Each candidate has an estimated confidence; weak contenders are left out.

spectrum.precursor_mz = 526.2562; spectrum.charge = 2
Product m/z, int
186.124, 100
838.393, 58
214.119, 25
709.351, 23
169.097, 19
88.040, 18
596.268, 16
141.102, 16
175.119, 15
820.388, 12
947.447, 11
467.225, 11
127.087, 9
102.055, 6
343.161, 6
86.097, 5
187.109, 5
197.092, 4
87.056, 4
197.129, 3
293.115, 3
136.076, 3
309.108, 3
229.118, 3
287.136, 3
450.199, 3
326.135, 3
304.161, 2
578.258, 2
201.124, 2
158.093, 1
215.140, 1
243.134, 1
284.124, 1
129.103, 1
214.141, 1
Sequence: NVEIEYER (99%)
PTMs: none
Formula: C45H70N12O17
Calculated monoisotopic mass: 1050.4982 Da
Precursor error: -0.3 ppm
Intensity explained: 78%
Cleavages seen: 6 of 7
Measured neutral mass: 1050.498 Da
Interpreted peaks:
86.097	imm L/I
87.056	a1
102.055	imm E
136.076	imm Y
158.093	y1-NH3
175.119	y1
186.124	a2
197.092	b2-NH3
201.124	internal VE-CO
214.119	b2
215.140	internal EI-CO
229.118	internal VE
243.134	internal EI
287.136	y2-NH3
293.115	internal EY
304.161	y2
326.135	b3-NH3
343.161	b3
450.199	y3-NH3
467.225	y3
578.258	y4-H2O
596.268	y4
709.351	y5
820.388	y6-H2O
838.393	y6

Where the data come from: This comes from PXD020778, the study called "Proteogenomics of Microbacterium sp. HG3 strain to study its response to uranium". The sample was obtained from Microbacterium sp. Cleaved with trypsin. Acquisition was done on Q Exactive HF.